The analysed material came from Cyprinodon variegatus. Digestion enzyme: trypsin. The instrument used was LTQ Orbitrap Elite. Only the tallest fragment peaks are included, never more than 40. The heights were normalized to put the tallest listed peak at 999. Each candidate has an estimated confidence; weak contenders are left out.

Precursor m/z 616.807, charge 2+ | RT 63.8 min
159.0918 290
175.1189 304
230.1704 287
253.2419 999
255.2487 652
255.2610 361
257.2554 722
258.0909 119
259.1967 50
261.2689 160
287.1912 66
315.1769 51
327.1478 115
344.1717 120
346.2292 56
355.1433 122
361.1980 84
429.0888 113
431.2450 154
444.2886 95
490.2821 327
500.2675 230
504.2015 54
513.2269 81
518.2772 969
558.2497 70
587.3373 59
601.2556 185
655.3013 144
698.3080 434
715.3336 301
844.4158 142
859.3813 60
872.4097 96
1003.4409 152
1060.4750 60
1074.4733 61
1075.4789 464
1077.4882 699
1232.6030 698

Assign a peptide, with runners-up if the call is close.
(tmt)-GSGSPPC(cam)WR - 0.99

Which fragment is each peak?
{"159.0918": "W immonium", "175.1189": "y1", "230.1704": "cleaved tag", "259.1967": "a1", "287.1912": "b1", "344.1717": "y2-17", "346.2292": "a2", "355.1433": "internal-PPC(cam)", "361.1980": "y2", "431.2450": "b3", "490.2821": "a4", "500.2675": "b4-18", "504.2015": "y3-17", "518.2772": "b4", "601.2556": "y4-17", "698.3080": "y5-17", "715.3336": "y5", "844.4158": "a7", "859.3813": "y7", "872.4097": "b7", "1232.6030": "prec"}

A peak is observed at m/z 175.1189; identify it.
The signal at m/z 175.1189 is annotated y1: the last residue (R), charge 1+.

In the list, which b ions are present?
b1, b3, b4 and b7.

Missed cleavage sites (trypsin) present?
Count: 0.

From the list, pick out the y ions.
y1, y2, y5 and y7.